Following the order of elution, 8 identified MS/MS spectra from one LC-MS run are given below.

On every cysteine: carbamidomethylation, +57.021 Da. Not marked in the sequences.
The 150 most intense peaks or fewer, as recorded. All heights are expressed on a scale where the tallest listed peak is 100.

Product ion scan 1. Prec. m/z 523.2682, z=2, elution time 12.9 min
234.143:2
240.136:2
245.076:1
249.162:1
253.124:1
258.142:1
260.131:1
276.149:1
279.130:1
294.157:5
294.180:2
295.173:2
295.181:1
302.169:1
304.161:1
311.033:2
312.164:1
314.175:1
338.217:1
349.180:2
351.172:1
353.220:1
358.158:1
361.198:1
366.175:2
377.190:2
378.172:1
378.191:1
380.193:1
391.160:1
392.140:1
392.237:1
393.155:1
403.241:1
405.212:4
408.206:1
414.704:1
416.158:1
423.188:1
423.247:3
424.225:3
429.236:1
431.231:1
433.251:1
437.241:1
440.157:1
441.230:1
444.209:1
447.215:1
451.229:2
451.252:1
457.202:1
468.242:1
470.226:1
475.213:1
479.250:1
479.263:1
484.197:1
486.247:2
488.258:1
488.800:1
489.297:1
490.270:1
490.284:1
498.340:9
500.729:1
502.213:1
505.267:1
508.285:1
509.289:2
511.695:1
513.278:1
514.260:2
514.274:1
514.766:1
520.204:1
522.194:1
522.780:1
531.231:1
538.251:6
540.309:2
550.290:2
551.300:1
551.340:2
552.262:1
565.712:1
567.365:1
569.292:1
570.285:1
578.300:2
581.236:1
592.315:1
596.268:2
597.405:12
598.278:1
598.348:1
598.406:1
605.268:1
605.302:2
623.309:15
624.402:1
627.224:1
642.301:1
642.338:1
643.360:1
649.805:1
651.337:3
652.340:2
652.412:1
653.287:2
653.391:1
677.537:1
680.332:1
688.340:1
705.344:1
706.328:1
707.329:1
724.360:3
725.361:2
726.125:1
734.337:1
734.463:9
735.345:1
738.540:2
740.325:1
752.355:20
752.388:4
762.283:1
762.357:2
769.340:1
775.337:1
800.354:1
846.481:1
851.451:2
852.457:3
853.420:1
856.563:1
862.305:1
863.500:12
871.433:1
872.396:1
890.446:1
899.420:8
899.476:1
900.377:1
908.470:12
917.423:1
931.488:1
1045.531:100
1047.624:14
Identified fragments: [(294.180, "y2"), (538.251, "y4"), (651.337, "y5"), (752.388, "y6"), (851.451, "y7"), (908.470, "y8"), (294.157, "b3"), (508.285, "b5"), (623.309, "b6"), (312.164, "b6++"), (752.355, "b7"), (899.420, "b8"), (405.212, "y3-H2O"), (735.345, "y6-NH3"), (890.446, "y8-H2O"), (276.149, "b3-H2O"), (377.190, "b4-H2O"), (490.284, "b5-H2O"), (605.302, "b6-H2O"), (734.337, "b7-H2O"), (724.360, "a7"), (871.433, "a8"), (514.260, "p-H2O++"), (1045.531, "p"), (358.158, "LDE internal"), (429.236, "VTLD internal"), (378.191, "b4-H2O isotope"), (514.766, "p-H2O++ isotope"), (652.340, "y5 isotope"), (725.361, "a7 isotope")]
Call: HGVTLDEFK
Estimated confidence: very strong, 99%
Alternatives: n/a
Mods: none; Formula: C47H72N12O15; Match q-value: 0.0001; Protein match: Cytosolic neutral trehalase (NTH1, P32356); Organism: Saccharomyces cerevisiae; Neutral mass: 1044.522 Da

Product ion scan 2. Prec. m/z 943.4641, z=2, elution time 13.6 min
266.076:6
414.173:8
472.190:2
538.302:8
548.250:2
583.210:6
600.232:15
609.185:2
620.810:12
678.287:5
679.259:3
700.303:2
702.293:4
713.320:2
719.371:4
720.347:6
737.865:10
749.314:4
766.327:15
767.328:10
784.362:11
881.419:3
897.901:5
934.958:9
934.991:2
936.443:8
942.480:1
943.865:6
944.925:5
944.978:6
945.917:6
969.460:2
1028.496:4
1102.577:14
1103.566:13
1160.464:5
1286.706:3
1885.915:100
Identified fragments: [(1102.577, "y10"), (1286.706, "y12"), (414.173, "b4"), (600.232, "b6"), (713.320, "b7"), (784.362, "b8"), (881.419, "b9"), (583.210, "b6-NH3"), (934.958, "p-NH3++")]
Call: NNANGELAPSSLSEQNLK
Estimated confidence: strong, 90%
Alternatives: n/a
Mods: none; Formula: C77H128N24O31; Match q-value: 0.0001; Protein match: Vacuolar-sorting protein BRO1 (BRO1, P48582); Organism: Saccharomyces cerevisiae; Neutral mass: 1884.914 Da

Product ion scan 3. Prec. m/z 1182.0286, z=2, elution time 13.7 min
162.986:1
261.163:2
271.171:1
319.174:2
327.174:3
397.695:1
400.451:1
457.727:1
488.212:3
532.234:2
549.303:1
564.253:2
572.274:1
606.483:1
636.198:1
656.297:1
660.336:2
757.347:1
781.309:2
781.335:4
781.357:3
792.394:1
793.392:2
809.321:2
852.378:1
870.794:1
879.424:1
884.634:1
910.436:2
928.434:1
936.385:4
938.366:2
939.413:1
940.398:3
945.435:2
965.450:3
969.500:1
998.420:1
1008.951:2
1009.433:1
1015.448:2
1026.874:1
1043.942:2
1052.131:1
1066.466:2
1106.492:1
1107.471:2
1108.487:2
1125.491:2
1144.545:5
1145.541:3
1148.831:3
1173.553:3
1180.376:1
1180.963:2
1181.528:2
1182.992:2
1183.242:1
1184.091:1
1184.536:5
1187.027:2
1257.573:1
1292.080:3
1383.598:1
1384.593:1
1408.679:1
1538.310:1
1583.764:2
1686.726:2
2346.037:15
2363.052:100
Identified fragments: [(319.174, "y3"), (564.253, "y5"), (1009.433, "y10"), (1106.492, "y11"), (1383.598, "y13"), (1125.491, "y21++"), (261.163, "b2"), (792.394, "b7"), (879.424, "b8"), (1257.573, "b11"), (1583.764, "b15"), (660.336, "b6-H2O"), (2363.052, "p")]
Call: IFSQTTNSTYNPASATDNMSGR
Estimated confidence: strong, 90%
Alternatives: n/a
Mods: none; Formula: C97H151N29O38S; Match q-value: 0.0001; Protein match: Nucleoporin NUP192 (NUP192, P47054); Organism: Saccharomyces cerevisiae; Neutral mass: 2362.043 Da

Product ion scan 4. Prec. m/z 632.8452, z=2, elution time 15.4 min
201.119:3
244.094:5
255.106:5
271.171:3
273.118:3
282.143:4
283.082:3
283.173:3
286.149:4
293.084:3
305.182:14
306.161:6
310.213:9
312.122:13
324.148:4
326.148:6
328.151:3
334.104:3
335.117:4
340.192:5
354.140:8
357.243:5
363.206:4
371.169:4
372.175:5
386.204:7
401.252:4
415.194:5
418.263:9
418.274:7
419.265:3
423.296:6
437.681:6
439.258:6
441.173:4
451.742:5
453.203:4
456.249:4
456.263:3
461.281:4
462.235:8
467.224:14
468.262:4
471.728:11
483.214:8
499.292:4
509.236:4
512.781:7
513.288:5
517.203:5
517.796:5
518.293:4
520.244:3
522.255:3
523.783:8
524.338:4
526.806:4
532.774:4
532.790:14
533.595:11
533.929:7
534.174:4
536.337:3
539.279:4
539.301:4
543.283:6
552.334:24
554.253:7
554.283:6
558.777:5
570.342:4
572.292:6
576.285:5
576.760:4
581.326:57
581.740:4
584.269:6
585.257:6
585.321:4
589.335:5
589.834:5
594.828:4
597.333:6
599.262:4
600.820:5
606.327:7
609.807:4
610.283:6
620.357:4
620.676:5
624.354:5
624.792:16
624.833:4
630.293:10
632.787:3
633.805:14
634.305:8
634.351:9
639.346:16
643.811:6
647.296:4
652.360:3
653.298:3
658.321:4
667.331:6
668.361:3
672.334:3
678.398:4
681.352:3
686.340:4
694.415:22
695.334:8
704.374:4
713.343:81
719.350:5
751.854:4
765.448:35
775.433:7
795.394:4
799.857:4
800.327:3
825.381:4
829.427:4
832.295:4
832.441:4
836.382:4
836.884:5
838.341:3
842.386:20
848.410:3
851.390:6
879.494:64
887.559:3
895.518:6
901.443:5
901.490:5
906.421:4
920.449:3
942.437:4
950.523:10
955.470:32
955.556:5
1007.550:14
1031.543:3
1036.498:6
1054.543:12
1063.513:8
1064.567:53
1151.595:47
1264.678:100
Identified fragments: [(305.182, "y3"), (418.263, "y4"), (581.326, "y5"), (694.415, "y6"), (765.448, "y7"), (879.494, "y8"), (950.523, "y9"), (1007.550, "y10"), (1064.567, "y11"), (532.790, "y11++"), (589.335, "y12++"), (201.119, "b2"), (386.204, "b5"), (1031.543, "b11"), (523.783, "y11-H2O++"), (483.214, "b6-NH3"), (554.253, "b7-NH3"), (667.331, "b8-NH3"), (829.427, "b9-H2O"), (462.235, "NALY internal"), (419.265, "y4 isotope"), (589.834, "y12++ isotope")]
Call: SLGGANALYIASK
Estimated confidence: very strong, 99%
Alternatives: n/a
Mods: none; Formula: C56H93N15O18; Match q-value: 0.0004; Protein match: Uncharacterized membrane protein YNL320W (YNL320W, P42840); Organism: Saccharomyces cerevisiae; Neutral mass: 1263.676 Da
Probably co-isolated: LPVLEPPEQDK, 2+, precursor 632.84. Ions: b3 310.213, b4 423.296, b5 552.334, y6 713.343, y7 842.386, y8 955.470, y9 1054.543, y10 1151.595

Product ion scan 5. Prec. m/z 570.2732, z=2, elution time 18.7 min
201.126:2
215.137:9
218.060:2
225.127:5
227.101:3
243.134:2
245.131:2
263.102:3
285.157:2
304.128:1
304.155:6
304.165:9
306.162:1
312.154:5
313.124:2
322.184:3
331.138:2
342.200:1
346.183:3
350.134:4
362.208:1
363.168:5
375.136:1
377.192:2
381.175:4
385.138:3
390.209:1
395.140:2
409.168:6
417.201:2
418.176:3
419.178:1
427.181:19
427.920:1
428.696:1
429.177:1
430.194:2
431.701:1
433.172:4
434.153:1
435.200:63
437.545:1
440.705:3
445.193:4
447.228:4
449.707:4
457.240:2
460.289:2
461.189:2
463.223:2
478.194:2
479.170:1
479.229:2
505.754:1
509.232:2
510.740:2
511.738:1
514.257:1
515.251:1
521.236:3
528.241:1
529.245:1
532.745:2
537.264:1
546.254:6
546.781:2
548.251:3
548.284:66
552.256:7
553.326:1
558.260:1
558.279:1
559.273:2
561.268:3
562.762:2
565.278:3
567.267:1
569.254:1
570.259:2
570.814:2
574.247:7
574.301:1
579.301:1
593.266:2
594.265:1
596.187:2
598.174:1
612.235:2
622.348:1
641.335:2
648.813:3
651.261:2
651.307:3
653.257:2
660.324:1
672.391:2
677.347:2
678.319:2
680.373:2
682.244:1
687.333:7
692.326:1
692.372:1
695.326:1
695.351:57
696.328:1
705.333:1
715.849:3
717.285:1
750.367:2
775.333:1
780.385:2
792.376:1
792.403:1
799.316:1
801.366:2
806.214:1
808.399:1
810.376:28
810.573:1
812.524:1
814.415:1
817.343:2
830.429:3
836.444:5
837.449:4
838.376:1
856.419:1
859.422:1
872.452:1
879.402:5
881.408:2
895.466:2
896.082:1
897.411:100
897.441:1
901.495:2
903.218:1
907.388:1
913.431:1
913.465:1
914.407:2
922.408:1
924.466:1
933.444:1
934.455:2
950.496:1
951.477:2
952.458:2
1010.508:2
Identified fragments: [(304.165, "y2"), (435.200, "y3"), (548.284, "y4"), (695.351, "y5"), (810.376, "y6"), (897.411, "y7"), (1010.508, "y8"), (505.754, "y8++"), (243.134, "b2"), (445.193, "b4"), (705.333, "b6"), (418.176, "y3-NH3"), (677.347, "y5-H2O"), (678.319, "y5-NH3"), (792.376, "y6-H2O"), (879.402, "y7-H2O"), (225.127, "b2-H2O"), (312.154, "b3-H2O"), (427.181, "b4-H2O"), (574.247, "b5-H2O"), (687.333, "b6-H2O"), (215.137, "a2"), (561.268, "p-H2O++"), (245.131, "LM internal"), (263.102, "DF internal"), (350.134, "SDF internal"), (419.178, "y3-NH3 isotope")]
Call: EISDFLMER
Estimated confidence: very strong, 99%
Alternatives: n/a
Mods: none; Formula: C49H78N12O17S; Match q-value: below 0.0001; Neutral mass: 1138.532 Da

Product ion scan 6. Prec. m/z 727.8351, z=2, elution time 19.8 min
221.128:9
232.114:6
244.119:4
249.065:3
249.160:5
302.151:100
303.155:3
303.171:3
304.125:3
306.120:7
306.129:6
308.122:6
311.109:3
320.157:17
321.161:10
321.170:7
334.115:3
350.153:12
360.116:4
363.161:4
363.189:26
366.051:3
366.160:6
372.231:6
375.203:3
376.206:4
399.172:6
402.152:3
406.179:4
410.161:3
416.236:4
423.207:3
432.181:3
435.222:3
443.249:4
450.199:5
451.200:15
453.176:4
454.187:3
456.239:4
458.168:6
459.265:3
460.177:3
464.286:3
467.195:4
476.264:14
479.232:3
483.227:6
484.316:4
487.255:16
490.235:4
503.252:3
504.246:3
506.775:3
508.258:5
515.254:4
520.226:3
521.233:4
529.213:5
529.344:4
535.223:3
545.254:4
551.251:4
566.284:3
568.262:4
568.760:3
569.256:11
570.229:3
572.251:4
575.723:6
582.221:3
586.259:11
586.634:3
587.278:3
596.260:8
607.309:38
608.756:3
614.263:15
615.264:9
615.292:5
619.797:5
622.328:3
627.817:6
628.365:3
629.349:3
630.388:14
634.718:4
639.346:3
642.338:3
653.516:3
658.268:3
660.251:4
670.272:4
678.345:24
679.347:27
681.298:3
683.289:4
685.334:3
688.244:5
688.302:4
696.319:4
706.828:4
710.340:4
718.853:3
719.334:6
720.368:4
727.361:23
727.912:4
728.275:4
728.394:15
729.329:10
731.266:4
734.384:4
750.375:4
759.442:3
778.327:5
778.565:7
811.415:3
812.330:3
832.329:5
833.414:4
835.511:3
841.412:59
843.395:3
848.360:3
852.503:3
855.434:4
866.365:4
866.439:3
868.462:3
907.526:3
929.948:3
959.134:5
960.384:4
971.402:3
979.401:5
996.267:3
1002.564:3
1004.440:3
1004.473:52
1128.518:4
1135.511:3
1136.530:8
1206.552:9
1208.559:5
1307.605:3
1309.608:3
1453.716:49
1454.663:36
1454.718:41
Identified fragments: [(363.189, "y3"), (476.264, "y4"), (607.309, "y5"), (678.345, "y6"), (841.412, "y7"), (1004.473, "y8"), (1135.511, "y9"), (568.262, "y9++"), (1206.552, "y10"), (1307.605, "y11"), (320.157, "b3"), (451.200, "b4"), (614.263, "b5"), (848.360, "b7"), (979.401, "b8"), (302.151, "b3-H2O"), (596.260, "b5-H2O"), (221.128, "a2"), (423.207, "a4"), (1454.663, "p"), (467.195, "TAMY internal"), (479.232, "YAML internal"), (529.213, "AMYY internal"), (303.155, "b3-H2O isotope"), (568.760, "y9++ isotope"), (615.264, "b5 isotope")]
Call: FTAMYYAMLSEK
Estimated confidence: very strong, 99%
Alternatives: n/a
Mods: none; Formula: C67H99N13O19S2; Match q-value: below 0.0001; Protein match: Glutathione reductase (GLR1, P41921); Organism: Saccharomyces cerevisiae; Neutral mass: 1453.656 Da

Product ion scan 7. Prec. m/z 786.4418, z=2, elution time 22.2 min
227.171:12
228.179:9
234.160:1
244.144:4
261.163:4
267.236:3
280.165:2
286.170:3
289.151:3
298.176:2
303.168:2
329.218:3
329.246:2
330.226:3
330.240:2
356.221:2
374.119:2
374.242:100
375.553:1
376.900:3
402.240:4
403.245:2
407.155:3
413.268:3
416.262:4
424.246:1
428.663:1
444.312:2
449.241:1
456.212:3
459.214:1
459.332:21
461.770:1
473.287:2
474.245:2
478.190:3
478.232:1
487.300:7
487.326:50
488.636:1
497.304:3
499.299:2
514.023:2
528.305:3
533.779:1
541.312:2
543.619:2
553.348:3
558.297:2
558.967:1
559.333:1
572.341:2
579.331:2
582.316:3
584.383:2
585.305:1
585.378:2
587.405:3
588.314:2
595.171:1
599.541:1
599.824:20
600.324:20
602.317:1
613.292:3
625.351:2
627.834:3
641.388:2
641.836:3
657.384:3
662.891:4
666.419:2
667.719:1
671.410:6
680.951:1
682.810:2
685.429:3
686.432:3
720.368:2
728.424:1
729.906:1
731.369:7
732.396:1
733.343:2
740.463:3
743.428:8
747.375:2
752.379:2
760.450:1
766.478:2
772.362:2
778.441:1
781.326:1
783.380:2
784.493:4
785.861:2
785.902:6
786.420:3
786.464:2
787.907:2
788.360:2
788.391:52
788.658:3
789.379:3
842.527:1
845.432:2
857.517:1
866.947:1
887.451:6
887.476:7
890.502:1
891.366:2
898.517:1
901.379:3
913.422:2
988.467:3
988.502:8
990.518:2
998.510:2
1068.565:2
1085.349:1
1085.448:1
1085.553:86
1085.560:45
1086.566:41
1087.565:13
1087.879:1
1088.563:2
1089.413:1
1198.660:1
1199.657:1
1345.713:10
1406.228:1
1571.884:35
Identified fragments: [(416.262, "y3"), (487.300, "y4"), (602.317, "y5"), (731.369, "y6"), (788.391, "y7"), (887.451, "y8"), (988.502, "y9"), (1085.560, "y10"), (1198.660, "y11"), (599.824, "y11++"), (1345.713, "y12"), (729.906, "y13++"), (227.171, "b2"), (374.242, "b3"), (487.326, "b4"), (584.383, "b5"), (685.429, "b6"), (784.493, "b7"), (585.305, "y5-NH3"), (766.478, "b7-H2O"), (459.332, "a4"), (1571.884, "p"), (280.165, "PTV-H2O internal"), (298.176, "PTV internal"), (600.324, "y11++ isotope"), (1086.566, "y10 isotope"), (1087.565, "y10 2nd isotope"), (1088.563, "y10 3rd isotope"), (1199.657, "y11 isotope")]
Call: IIFLPTVGEDAIQR
Estimated confidence: very strong, 99%
Alternatives: n/a
Mods: none; Formula: C72H118N18O21; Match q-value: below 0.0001; Protein match: Transcription factor tau 138 kDa subunit (TFC3, P34111); Organism: Saccharomyces cerevisiae; Neutral mass: 1570.869 Da

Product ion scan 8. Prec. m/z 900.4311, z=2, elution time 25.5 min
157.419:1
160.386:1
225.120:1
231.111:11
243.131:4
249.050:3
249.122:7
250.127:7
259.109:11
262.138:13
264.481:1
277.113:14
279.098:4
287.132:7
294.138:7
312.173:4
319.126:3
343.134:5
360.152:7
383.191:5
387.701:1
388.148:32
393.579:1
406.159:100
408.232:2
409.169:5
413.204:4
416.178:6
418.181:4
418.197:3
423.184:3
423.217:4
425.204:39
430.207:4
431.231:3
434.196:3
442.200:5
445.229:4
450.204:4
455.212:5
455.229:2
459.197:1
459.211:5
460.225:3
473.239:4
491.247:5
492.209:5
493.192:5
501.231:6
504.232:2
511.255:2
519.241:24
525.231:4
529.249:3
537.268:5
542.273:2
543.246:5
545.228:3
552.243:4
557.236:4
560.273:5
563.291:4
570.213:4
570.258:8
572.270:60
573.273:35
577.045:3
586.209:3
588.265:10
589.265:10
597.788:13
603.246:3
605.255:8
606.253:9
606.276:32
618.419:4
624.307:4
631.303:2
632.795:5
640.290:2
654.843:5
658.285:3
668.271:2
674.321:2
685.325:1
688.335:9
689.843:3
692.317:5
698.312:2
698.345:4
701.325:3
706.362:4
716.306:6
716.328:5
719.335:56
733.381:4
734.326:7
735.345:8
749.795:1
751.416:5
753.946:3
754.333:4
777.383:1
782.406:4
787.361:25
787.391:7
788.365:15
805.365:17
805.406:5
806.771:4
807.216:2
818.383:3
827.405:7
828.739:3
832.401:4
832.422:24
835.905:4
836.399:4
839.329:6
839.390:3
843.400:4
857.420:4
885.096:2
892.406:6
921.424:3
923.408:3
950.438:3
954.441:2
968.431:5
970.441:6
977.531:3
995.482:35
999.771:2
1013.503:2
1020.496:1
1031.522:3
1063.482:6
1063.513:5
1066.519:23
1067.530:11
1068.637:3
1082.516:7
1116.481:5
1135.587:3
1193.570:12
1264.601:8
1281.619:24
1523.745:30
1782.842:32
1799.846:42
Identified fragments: [(262.138, "y2"), (425.204, "y3"), (572.270, "y4"), (719.335, "y5"), (832.422, "y6"), (995.482, "y7"), (1066.519, "y8"), (597.788, "y9++"), (1281.619, "y10"), (1523.745, "y12"), (835.905, "y13++"), (277.113, "b2"), (406.159, "b3"), (519.241, "b4"), (606.276, "b5"), (734.326, "b6"), (805.365, "b7"), (968.431, "b8"), (701.325, "y5-H2O"), (1264.601, "y10-NH3"), (632.795, "y10-NH3++"), (827.405, "y13-NH3++"), (259.109, "b2-H2O"), (388.148, "b3-H2O"), (501.231, "b4-H2O"), (588.265, "b5-H2O"), (716.328, "b6-H2O"), (787.361, "b7-H2O"), (1063.513, "b9-H2O"), (249.122, "a2"), (491.247, "a4"), (1799.846, "p"), (243.131, "EL internal"), (279.098, "YD internal"), (287.132, "SQA internal"), (573.273, "y4 isotope"), (788.365, "b7-H2O isotope"), (836.399, "y13++ isotope"), (1067.530, "y8 isotope")]
Call: EFELSQAYLFFYDK
Estimated confidence: very strong, 99%
Alternatives: n/a
Mods: none; Formula: C88H118N16O25; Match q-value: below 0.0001; Protein match: Cysteine proteinase 1, mitochondrial (LAP3, Q01532); Organism: Saccharomyces cerevisiae; Neutral mass: 1798.848 Da

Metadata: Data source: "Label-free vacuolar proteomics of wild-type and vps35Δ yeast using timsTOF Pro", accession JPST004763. Sample source (organism): Saccharomyces cerevisiae. Isolated vacuoles digested with the iST kit; label-free DDA-PASEF on a timsTOF Pro; searched against UniProt yeast with PEAKS Studio X at 1% FDR. Sample details: strain: BY4741; material: isolated vacuoles; genotype: vps35 deletion; time: stationary phase. Peptides were generated by digestion with trypsin. The spectra were recorded on timsTOF Pro.